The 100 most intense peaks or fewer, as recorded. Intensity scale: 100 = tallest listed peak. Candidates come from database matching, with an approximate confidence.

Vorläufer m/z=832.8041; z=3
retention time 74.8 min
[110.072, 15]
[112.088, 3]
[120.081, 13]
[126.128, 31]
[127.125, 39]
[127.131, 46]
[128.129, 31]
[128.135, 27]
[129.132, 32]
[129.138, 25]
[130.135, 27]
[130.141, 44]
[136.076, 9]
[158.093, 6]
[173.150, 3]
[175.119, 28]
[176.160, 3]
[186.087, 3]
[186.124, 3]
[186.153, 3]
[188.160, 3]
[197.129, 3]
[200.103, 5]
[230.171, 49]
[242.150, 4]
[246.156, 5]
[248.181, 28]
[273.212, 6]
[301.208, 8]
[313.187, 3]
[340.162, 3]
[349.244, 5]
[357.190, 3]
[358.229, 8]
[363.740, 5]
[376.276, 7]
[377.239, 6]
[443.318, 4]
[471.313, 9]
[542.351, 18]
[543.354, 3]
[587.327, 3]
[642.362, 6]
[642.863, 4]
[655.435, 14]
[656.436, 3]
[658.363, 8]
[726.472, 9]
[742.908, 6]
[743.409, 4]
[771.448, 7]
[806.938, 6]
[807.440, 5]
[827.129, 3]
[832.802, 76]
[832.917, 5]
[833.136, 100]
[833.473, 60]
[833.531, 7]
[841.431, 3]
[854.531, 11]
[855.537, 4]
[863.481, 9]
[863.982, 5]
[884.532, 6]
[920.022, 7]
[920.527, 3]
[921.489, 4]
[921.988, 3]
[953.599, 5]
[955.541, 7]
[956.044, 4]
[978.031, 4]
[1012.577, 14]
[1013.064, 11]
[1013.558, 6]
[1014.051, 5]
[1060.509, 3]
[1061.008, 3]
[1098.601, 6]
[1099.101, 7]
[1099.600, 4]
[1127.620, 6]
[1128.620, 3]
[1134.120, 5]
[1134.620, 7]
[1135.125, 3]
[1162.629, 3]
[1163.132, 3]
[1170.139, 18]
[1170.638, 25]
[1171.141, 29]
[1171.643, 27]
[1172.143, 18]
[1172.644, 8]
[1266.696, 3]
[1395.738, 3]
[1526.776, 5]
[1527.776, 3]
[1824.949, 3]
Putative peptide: (tmt)-AGLAIAQVMERDQLLANVQAR (confidence 0.99)
Mods: a TMT 6/10/11-plex tag on the N-terminus
Error: +2.4 ppm
Share of listed intensity explained: 74%
Cleavages seen: 17 of 20
Fragment matches: 175.119 = y1 | 246.156 = y2 | 587.327 = y5 | 658.363 = y6 | 771.448 = y7 | 884.532 = y8 | 1127.620 = y10 | 642.362 = y11^2 | 921.489 = y16^2 | 978.031 = y17^2 | 1098.601 = y20^2 | 301.208 = b1 | 358.229 = b2 | 471.313 = b3 | 542.351 = b4 | 655.435 = b5 | 726.472 = b6 | 854.531 = b7 | 953.599 = b8 | 742.908 = b12^2 | 806.938 = b13^2 | 863.481 = b14^2 | 920.022 = b15^2 | 955.541 = b16^2 | 158.093 = y1-NH3 | 357.190 = y3-NH3 | 1266.696 = y11-NH3 | 1395.738 = y12-NH3 | 1526.776 = y13-NH3 | 1824.949 = y16-NH3 | 273.212 = a1 | 443.318 = a3 | 827.129 = precursor-NH3^3 | 832.802 = precursor^3 | 186.087 = int. AN | 200.103 = int. AQ | 242.150 = int. QL | 313.187 = int. IAQ | 112.088 = imm. R-NH3 | 230.171 = tag ion | 126.128 = reporter | 127.125 = reporter | 127.131 = reporter | 128.129 = reporter | 128.135 = reporter | 129.132 = reporter | 129.138 = reporter | 130.135 = reporter | 130.141 = reporter | 543.354 = b4 isotope | 642.863 = y11^2 isotope | 656.436 = b5 isotope | 743.409 = b12^2 isotope | 807.440 = b13^2 isotope | 833.136 = precursor^3 isotope | 833.473 = precursor^3 2nd isotope | 855.537 = b7 isotope | 863.982 = b14^2 isotope | 920.527 = b15^2 isotope | 921.988 = y16^2 isotope | 956.044 = b16^2 isotope | 1099.101 = y20^2 isotope | 1099.600 = y20^2 2nd isotope | 1128.620 = y10 isotope | 1527.776 = y13-NH3 isotope

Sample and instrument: The sample originates from Synechococcus elongatus PCC 7942 = FACHB-805. The protease used was trypsin.